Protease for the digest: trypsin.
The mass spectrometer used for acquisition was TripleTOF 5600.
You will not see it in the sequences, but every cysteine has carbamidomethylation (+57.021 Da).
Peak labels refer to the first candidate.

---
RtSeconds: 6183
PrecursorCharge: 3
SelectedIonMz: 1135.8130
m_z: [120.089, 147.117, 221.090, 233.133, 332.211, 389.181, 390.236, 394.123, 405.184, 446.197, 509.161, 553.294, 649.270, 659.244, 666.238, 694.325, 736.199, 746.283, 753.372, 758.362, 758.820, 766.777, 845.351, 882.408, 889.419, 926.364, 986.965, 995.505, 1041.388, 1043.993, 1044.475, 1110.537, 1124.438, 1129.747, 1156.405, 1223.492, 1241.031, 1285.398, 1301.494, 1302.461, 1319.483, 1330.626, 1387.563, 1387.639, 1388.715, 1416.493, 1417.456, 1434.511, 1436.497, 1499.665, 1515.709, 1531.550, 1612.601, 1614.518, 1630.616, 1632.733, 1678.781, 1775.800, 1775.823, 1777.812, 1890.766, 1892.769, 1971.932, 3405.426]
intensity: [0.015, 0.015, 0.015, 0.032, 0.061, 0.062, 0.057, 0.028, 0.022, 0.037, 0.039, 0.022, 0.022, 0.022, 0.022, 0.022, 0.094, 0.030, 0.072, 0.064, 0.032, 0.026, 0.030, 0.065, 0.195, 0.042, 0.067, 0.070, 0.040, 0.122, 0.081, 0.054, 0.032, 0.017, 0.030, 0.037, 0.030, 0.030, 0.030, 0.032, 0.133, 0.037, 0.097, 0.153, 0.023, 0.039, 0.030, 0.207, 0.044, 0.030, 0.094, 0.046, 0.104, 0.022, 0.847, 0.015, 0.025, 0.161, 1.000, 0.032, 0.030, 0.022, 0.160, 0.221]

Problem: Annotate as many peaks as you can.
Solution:
ion	m/z
y4	390.236
y5	553.294
y7	753.372
y8	882.408
y9	995.505
y10	1110.537
y12	1330.626
y13	1387.639
y13++	694.325
y14	1515.709
y14++	758.362
y15	1678.781
y16	1775.823
y18	1971.932
y19++	1043.993
b3	405.184
b7	926.364
b8	1041.388
b9	1156.405
b10	1319.483
b11	1434.511
b12	1531.550
b13	1630.616
b15	1890.766
b10-NH3	1302.461
b11-H2O	1416.493
b11-NH3	1417.456
b13-H2O	1612.601
parent	3405.426

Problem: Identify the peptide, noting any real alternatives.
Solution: FQEEDNYDDYDPVPYQGGYDLEEAYGSVK 99%

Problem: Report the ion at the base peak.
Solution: m/z 1775.823 represents y16, namely the last 16 residues (PYQGGYDLEEAYGSVK), charge 1+.

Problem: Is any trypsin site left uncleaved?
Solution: No, none.

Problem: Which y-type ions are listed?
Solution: y4, y5, y7, y8, y9, y10, y12, y13, y14, y15, y16, y18 and y19.

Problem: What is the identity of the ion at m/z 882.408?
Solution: The ion y8 accounts for m/z 882.408: the last 8 residues (EEAYGSVK), charge 1+.